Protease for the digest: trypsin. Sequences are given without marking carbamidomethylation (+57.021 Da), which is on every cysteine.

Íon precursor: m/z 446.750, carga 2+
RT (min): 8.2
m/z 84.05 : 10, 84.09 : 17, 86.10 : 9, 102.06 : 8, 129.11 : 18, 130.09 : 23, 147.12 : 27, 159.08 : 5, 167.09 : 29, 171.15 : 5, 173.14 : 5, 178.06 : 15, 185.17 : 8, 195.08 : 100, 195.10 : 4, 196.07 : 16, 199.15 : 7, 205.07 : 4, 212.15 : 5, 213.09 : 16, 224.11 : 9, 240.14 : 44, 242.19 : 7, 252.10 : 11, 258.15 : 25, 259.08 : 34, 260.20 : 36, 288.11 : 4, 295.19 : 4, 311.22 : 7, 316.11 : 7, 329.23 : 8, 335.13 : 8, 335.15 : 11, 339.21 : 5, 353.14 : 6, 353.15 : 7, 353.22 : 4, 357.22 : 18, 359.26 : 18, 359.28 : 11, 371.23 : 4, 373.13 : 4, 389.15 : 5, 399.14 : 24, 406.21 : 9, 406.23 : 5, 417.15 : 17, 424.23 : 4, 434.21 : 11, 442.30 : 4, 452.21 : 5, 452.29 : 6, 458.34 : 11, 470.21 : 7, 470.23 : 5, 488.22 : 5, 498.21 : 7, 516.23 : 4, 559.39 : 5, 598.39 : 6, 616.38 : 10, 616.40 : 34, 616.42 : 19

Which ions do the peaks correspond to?
* 260.20 = y2
* 359.26 = y3
* 417.15 = b4-18
* 458.34 = y4
* 470.23 = b5-64
* 559.39 = y5
* 598.39 = y6-18
* 616.40 = y6

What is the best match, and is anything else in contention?
#1 EM(ox)GTVVLK, 0.99